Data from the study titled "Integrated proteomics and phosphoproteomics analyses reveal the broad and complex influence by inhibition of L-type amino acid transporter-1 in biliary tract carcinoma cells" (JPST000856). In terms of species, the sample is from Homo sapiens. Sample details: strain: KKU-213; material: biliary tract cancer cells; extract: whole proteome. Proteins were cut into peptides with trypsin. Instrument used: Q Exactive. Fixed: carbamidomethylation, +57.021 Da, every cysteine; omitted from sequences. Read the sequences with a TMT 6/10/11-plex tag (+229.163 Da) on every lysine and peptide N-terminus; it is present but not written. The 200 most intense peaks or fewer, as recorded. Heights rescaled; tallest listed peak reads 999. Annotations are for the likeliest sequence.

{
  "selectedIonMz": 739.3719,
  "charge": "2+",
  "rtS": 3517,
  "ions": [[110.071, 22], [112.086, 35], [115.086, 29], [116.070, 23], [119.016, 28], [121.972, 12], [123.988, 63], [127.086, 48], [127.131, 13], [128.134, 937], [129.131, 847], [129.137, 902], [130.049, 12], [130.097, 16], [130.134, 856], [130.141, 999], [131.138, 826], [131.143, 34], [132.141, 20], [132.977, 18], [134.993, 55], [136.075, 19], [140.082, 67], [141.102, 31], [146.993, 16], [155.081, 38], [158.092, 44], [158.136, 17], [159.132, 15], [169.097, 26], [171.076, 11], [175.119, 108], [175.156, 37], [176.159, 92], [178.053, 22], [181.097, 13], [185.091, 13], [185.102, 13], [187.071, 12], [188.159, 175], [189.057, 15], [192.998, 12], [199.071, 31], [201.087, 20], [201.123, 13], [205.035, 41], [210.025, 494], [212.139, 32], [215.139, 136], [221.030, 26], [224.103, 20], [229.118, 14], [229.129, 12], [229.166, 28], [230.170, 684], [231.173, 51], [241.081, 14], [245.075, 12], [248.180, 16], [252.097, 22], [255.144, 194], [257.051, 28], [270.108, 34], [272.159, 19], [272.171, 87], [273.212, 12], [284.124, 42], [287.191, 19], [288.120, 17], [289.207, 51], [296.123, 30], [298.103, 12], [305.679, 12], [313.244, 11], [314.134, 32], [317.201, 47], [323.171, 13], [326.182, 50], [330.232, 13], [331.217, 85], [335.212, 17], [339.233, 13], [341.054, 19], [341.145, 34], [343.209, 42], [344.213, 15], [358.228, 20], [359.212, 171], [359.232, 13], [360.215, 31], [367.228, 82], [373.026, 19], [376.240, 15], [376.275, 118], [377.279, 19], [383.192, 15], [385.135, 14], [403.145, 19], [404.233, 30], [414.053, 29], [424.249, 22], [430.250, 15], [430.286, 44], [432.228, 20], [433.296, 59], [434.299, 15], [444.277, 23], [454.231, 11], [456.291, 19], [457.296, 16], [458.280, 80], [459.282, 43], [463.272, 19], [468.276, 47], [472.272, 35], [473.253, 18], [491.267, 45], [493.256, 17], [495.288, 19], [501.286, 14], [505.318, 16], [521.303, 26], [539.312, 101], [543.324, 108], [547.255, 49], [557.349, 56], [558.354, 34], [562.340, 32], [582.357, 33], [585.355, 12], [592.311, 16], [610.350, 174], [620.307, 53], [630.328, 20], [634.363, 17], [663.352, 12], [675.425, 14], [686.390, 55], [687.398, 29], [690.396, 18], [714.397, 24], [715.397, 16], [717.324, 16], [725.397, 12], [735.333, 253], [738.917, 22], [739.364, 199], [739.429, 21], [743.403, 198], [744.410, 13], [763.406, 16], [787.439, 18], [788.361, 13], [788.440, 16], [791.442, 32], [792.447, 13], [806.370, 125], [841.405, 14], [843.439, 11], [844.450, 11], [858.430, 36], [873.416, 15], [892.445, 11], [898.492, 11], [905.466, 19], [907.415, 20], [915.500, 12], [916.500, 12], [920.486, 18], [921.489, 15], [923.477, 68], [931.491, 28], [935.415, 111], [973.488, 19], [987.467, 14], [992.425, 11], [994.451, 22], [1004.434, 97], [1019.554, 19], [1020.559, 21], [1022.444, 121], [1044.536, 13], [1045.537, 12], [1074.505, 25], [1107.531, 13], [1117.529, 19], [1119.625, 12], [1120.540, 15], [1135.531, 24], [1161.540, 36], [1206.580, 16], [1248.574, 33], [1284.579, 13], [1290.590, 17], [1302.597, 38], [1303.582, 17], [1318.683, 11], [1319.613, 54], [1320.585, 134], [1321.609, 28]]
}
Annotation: y1 at 175.12, y2 at 272.17, y3 at 343.21, y4 at 456.29, y5 at 543.32, y7 at 743.40, y8 at 858.43, y9 at 987.47, y10 at 1074.51, y11 at 1161.54, b1 at 317.20, b2 at 404.23, b3 at 491.27, b4 at 620.31, b5 at 735.33, b6 at 806.37, b7 at 935.42, b8 at 1022.44, b9 at 1135.53, y1-17 at 158.09, y2-17 at 255.14, y3-17 at 326.18, y7-18 at 725.40, y8-17 at 841.41, b3-18 at 473.25, b5-18 at 717.32, b6-18 at 788.36, b8-18 at 1004.43, b9-18 at 1117.53, a1 at 289.21, a2 at 376.24, a3 at 463.27, a4 at 592.31, a7 at 907.42, a8 at 994.45, a9 at 1107.53, precursor(2+) at 739.36, internal AES-18 at 270.11, internal SLA at 272.16, internal AES at 288.12, internal SEDA at 403.15, imm. R-17 at 112.09, intact tag at 230.17, tag reporter at 127.13, tag reporter at 128.13, tag reporter at 129.13, tag reporter at 129.14, tag reporter at 130.13, tag reporter at 130.14, tag reporter at 131.14, tag reporter at 131.14, tag reporter isotope at 132.14, intact tag isotope at 231.17, y3 isotope at 344.21, y7 isotope at 744.41
Peptide: SSSEDAESLAPR, firm, 99%
PTMs: only the fixed ones | Calculated monoisotopic mass: 1476.7259 Da | Precursor mass error: +2.3 ppm | Matched intensity: 64% | Source protein: La-related protein 7 (LARP7, Q4G0J3) | Residues: 298-309 | Species: Homo sapiens